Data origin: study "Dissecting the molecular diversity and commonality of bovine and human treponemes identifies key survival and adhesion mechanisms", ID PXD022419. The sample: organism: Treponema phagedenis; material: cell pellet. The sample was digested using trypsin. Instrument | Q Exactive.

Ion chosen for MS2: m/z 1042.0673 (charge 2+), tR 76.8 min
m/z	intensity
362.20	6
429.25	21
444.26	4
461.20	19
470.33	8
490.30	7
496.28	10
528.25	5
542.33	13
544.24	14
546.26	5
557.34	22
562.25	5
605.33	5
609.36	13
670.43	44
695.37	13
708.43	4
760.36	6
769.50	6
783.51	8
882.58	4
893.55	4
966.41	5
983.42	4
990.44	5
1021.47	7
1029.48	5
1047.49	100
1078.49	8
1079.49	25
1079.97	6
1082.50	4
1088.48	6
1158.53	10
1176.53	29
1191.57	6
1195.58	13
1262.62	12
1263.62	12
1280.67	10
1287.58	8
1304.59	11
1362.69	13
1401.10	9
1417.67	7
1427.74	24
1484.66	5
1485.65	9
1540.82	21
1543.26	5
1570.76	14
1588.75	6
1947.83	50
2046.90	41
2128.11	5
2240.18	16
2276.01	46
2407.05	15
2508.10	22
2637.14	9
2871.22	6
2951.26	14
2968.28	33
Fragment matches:
m/z 1021.47: y9+
m/z 1078.49: y10+
m/z 1191.57: y11+
m/z 1262.62: y12+
m/z 496.28: b5+
m/z 609.36: b6+
m/z 1263.62: y12+ iso1
Proposed peptides:
#1 IPVDAIIVALGNSSNPLM[Oxidation]SR	good
Mods: oxidation on M18
Precursor mass error: +2.7 ppm
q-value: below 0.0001
Source protein: NADPH-dependent glutamate synthase (sudA, A0A0B7GTF1)
Residues: 421-440
Neutral mass: 2082.120 Da